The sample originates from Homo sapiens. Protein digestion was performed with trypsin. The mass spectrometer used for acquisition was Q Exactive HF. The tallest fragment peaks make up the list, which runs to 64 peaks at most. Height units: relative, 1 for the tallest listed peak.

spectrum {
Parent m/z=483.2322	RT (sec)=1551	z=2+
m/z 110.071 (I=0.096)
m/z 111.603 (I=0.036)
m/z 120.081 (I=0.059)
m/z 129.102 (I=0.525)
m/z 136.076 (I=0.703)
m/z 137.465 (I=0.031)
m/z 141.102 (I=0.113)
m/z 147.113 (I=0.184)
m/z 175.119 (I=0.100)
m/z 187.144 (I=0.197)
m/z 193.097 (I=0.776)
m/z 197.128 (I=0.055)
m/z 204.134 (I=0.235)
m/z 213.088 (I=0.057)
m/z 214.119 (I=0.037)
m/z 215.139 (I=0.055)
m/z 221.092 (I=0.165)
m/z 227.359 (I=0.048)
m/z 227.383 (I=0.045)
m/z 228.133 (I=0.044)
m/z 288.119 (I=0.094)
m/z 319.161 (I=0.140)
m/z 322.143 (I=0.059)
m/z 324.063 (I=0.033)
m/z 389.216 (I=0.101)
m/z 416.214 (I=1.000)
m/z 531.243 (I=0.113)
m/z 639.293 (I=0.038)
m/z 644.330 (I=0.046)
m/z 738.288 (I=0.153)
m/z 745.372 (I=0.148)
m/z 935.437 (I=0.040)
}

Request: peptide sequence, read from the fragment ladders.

The precursor is at m/z 483.2322, its charge is 2+, and its neutral mass is 964.450 Da.

y series from the C-terminal end, starting value H2O + H+ (19.018):
y1 147.113: +128.095 = K
y2 204.134: +57.021 = G
y3 319.161: +115.027 = maybe D
y4 416.214: +97.053 = P
y5 531.243: +115.029 = D
y6 644.330: +113.087 = L/I
y7 745.372: +101.042 = T
Last y -> MH+ (whole peptide): 220.09 = possibly G + Y

Take a proton (1.007) as the start and read the b series from the N-terminus:
b2 221.092: +220.085 = possibly G + Y
b3 322.143: +101.051 = T

Partial sequence: [gap 220.085]TLDP[gap 115.027]GK. Each L may be isoleucine.

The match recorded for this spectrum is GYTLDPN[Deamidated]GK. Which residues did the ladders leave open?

- GY: calculated 220.085, observed 220.085
- N[Deamidated]: calculated 115.027, observed 115.027
Whole peptide: calculated 964.450 Da, measured 964.450.

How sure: 0.99
Peak identities: 129.10 -> y1-H2O; 136.08 -> imm. Y; 147.11 -> y1; 187.14 -> TL-CO internal; 193.10 -> a2; 197.13 -> TL-H2O internal; 204.13 -> y2; 213.09 -> DP internal; 215.14 -> TL internal; 221.09 -> b2; 319.16 -> y3; 322.14 -> b3; 416.21 -> y4; 531.24 -> y5; 644.33 -> y6; 745.37 -> y7